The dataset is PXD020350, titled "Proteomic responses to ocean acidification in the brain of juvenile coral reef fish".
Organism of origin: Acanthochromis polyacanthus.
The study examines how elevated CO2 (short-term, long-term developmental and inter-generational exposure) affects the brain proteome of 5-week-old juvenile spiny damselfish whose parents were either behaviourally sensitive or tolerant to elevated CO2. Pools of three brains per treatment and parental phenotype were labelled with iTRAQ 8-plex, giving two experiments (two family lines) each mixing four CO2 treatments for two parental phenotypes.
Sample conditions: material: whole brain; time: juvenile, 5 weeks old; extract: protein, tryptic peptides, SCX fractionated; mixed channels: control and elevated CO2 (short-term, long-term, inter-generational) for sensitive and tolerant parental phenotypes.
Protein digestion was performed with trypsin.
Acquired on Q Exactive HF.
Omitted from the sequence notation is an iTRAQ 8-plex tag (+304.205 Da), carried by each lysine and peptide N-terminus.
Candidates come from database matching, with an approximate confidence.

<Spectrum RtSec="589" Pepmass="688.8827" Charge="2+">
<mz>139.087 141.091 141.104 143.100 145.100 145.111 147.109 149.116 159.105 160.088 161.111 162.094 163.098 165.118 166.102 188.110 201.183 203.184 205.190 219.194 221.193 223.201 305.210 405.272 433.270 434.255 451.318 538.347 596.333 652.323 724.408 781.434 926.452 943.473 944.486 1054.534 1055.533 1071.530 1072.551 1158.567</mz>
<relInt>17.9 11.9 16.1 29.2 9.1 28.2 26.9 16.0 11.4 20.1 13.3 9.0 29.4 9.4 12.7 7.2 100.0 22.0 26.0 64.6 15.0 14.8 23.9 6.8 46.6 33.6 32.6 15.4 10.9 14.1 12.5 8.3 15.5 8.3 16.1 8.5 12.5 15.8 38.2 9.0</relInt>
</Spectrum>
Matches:
  QYGSEGK: 98%
Mods: only the fixed ones; Formula: C46[13C]14H97N15[15N]2O19; Calculated monoisotopic mass: 1375.7557 Da; Matched intensity: 21%; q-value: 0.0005; Protein: Si:dkey-192l18.9 (A0A3Q1FB55); Neutral mass: 1375.751 Da; Residues whose order the peaks leave open: S4-G6
Peaks accounted for: 305.21 whole tag, 405.27 a1+, 433.27 b1+, 451.32 y1+, 596.33 b2+, 724.41 y4+, 781.43 y5+, 926.45 b6+, 944.49 y6+